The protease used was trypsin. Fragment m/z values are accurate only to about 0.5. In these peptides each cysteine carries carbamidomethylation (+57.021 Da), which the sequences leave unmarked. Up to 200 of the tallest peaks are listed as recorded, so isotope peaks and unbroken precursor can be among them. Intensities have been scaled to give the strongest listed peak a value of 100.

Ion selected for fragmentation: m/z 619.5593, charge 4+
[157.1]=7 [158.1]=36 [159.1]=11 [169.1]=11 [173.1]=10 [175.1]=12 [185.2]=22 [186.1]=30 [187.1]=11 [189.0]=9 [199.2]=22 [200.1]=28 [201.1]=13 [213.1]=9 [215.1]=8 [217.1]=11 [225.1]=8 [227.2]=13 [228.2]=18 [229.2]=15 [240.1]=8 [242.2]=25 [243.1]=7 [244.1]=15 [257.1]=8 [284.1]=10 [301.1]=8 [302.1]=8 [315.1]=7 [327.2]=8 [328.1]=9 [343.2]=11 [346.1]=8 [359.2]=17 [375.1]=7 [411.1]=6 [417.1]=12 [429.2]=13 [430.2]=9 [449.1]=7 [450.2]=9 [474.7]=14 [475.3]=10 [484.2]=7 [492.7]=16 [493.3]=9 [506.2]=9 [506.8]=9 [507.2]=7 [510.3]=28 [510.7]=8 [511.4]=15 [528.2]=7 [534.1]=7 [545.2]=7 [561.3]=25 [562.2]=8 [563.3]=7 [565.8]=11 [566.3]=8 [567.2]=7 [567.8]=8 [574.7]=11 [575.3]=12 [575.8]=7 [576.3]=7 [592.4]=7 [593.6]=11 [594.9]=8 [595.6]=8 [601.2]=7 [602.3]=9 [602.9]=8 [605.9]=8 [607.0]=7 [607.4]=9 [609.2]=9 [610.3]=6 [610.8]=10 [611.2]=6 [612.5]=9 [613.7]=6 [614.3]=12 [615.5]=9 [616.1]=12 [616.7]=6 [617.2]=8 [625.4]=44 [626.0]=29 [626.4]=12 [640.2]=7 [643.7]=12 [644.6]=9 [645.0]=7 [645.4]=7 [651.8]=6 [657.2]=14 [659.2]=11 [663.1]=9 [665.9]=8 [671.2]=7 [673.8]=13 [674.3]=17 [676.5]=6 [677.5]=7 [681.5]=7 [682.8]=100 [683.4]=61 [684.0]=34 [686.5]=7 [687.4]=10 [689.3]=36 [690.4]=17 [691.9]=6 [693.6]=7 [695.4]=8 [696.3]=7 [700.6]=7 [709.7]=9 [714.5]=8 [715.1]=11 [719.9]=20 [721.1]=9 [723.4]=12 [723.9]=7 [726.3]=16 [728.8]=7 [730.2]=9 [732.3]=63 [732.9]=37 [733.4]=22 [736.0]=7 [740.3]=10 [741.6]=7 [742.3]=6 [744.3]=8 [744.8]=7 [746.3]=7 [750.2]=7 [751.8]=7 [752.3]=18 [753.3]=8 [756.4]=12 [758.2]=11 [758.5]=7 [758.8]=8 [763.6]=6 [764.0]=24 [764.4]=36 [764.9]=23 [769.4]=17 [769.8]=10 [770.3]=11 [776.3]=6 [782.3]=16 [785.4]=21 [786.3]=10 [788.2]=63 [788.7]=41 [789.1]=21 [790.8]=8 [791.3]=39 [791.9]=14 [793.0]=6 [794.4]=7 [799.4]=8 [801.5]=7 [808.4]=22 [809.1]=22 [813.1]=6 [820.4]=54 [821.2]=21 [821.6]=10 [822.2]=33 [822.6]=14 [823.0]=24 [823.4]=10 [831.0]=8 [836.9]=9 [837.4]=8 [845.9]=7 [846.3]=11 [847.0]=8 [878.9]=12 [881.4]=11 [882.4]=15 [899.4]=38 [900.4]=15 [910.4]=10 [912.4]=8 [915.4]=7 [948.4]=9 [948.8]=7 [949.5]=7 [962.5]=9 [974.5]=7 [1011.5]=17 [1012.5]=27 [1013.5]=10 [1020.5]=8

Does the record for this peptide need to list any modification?
Modifications to report: none.

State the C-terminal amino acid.
It is arginine (R).

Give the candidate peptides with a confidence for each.
NADQVEKNIVDTEAKMQSDLAR
Certainty: 99%
Close rivals: none

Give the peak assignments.
175.1,y1
359.2,y3
561.3,y5
689.3,y6
820.4,y7
948.4,y8
625.4,y11++
682.8,y12++
732.3,y13++
788.7,y14++
845.9,y15++
186.1,b2
301.1,b3
429.2,b4
528.2,b5
657.2,b6
785.4,b7
899.4,b8
1012.5,b9
228.2,y2-H2O
169.1,b2-NH3
284.1,b3-NH3
640.2,b6-NH3
882.4,b8-NH3
158.1,a2
764.4,b14++ or y20+++
562.2,y5 iso1
690.4,y6 iso1
786.3,b7 iso1
821.2,y7 iso1
900.4,b8 iso1
1013.5,b9 iso1

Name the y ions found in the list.
y1, y3, y5, y6, y7, y8, y11, y12, y13, y14 and y15.